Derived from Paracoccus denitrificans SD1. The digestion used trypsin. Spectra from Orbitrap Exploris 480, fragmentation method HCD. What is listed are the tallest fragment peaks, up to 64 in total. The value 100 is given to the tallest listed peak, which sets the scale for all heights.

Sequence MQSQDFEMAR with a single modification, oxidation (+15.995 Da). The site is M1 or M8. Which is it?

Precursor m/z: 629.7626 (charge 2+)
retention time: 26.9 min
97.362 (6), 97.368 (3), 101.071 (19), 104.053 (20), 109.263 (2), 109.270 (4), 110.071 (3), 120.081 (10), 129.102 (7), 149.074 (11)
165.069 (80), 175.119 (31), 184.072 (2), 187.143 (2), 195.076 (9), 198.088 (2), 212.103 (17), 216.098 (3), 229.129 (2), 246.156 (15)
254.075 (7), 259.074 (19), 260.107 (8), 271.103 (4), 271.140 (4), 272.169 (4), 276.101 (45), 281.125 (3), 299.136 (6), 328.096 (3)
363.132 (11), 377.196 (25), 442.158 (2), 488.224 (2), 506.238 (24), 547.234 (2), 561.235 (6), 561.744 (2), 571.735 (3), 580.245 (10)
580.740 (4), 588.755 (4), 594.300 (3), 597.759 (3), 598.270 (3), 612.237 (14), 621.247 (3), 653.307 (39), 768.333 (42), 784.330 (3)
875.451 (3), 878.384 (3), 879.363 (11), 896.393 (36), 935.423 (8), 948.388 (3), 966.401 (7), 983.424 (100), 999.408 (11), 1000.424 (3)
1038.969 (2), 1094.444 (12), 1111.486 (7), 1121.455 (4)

The peptide is M(ox)QSQDFEMAR, with the modification on M1. b2+ at 276.101, y6+ at 768.333 and y8+ at 983.424 can be matched with the modification on M1, but not with it on M8.

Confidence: very high
Peak assignments: y1+ at 175.119 | y2+ at 246.156 | y3+ at 377.196 | y4+ at 506.238 | y5+ at 653.307 | y6+ at 768.333 | y7+ at 896.393 | y8+ at 983.424 | y9+ at 1111.486 | b2+ at 276.101 | b3+ at 363.132 | y2-NH3+ at 229.129 | y4-H2O+ at 488.224 | y7-H2O+ at 878.384 | y7-NH3+ at 879.363 | y8-NH3+ at 966.401 | y9-H2O++ at 547.234 | b2-CH4SO+ at 212.103 | b2-NH3+ at 259.074 | b3-CH4SO+ at 299.136 | precursor-CH4SO++ at 597.759 | precursor-NH3++ at 621.247 | internal QS-H2O at 198.088 | internal QS at 216.098 | imm Q at 101.071 | imm M at 104.053 | imm F at 120.081